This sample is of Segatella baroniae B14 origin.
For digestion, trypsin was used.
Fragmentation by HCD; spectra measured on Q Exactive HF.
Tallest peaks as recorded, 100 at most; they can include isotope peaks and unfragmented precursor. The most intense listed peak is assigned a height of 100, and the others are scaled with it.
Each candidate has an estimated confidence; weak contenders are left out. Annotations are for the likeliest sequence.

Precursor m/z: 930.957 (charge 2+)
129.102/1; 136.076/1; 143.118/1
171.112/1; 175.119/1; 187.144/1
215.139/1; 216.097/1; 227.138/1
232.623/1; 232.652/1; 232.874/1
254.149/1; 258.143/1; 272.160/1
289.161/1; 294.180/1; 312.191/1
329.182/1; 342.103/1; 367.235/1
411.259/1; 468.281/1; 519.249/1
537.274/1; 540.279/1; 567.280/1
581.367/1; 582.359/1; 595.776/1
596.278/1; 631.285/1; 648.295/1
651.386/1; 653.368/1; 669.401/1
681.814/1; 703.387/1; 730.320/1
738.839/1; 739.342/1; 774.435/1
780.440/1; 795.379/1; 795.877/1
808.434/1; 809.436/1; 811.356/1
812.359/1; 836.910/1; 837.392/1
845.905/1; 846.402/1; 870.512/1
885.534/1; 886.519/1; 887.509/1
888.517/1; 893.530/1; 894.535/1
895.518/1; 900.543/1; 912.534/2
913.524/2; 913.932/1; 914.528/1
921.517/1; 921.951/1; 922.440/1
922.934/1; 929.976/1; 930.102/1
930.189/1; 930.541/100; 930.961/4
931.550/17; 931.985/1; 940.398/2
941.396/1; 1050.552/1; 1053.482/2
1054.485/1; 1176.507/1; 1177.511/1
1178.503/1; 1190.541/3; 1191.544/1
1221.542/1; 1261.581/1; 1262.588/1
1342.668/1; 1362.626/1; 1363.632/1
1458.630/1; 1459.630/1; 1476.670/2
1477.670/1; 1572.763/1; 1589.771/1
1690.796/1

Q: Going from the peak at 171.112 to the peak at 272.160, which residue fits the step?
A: The spacing comes out at 101.048. That corresponds to threonine (T), residue mass 101.048.

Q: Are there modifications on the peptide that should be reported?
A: Modifications to report: none.

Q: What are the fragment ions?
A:
y1	175.119
y2	289.161
y4	519.249
y5	648.295
y6	811.356
y7	940.398
y8	1053.482
y9	1190.541
y9++	595.776
y10	1261.581
y11	1362.626
y11++	681.814
y12	1476.670
y12++	738.839
y13++	795.379
y14	1690.796
y14++	845.905
b2	171.112
b3	272.160
b8	808.434
b9	921.517
b10	1050.552
b12	1342.668
b14	1572.763
y12-NH3	1459.630
y12-NH3++	730.320
y14-NH3++	837.392
b3-H2O	254.149
b4-H2O	367.235
a2	143.118
a8	780.440
prec-H2O++	921.951
prec-NH3++	922.440
prec++	930.961
int IT-CO	187.144
int IT	215.139
int NT	216.097
int TIN	329.182
Y immonium	136.076
y9++ iso1	596.278
y12++ iso1	739.342
y13++ iso1	795.877
b8 iso1	809.436
y6 iso1	812.359
y14++ iso1	846.402
prec-NH3++ iso1	922.934
y7 iso1	941.396
y8 iso1	1054.485
y9 iso1	1191.544
y10 iso1	1262.588
y11 iso1	1363.632
y12 iso1	1477.670

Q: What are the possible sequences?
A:
1) GITINTAHIEYETENR | 99%

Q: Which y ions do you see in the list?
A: y1, y2, y4, y5, y6, y7, y8, y9, y10, y11, y12, y13 and y14.